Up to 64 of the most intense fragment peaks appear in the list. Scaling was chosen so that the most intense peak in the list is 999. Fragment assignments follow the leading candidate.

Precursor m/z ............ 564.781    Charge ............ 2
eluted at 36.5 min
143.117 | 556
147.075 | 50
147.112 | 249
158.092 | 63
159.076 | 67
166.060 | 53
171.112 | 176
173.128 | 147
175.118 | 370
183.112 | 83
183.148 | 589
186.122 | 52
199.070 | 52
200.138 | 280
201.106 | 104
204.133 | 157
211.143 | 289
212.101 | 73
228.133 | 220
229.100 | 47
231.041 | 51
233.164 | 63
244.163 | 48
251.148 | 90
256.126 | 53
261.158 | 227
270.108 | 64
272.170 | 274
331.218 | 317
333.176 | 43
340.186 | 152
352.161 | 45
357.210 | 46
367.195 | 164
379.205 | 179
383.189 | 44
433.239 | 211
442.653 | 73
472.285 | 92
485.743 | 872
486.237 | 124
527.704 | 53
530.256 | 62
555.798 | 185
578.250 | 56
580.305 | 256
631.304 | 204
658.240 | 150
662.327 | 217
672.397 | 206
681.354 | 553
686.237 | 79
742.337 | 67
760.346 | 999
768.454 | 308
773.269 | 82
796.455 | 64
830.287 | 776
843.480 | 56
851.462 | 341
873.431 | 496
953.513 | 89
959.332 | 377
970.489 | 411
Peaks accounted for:
- y1, 147.112
- y2, 204.133
- y3, 367.195
- y4, 530.256
- y5, 631.304
- y6, 760.346
- y7, 873.431
- y8, 970.489
- y8^2, 485.743
- b2, 159.076
- b3, 256.126
- y2-18, 186.122
- y6-18, 742.337
- a3, 228.133
- int(PIE), 340.186
Possible peptides:
* GTPIETYYGK 99%
Modified residues: none
Elemental formula: C52H77N11O17
Calculated monoisotopic mass: 1127.5499 Da
Intensity explained: 33%
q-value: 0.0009
Neutral mass: 1127.547 Da
Residues the ladder does not order: G1-T2

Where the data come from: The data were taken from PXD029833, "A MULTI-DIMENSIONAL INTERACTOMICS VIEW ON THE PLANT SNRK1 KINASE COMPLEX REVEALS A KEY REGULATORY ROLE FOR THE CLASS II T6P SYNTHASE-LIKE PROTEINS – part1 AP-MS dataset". The sample analysed here came from Arabidopsis thaliana. GSrhino tag affinity purification on IgG magnetic beads from total protein extracts (some with DSP cross-linking or digitonin, or TAP), on-bead or in-solution Trypsin/Lys-C digestion, label-free LC-MS/MS on LTQ Orbitrap Velos or Q Exactive. The proteins had been digested by trypsin.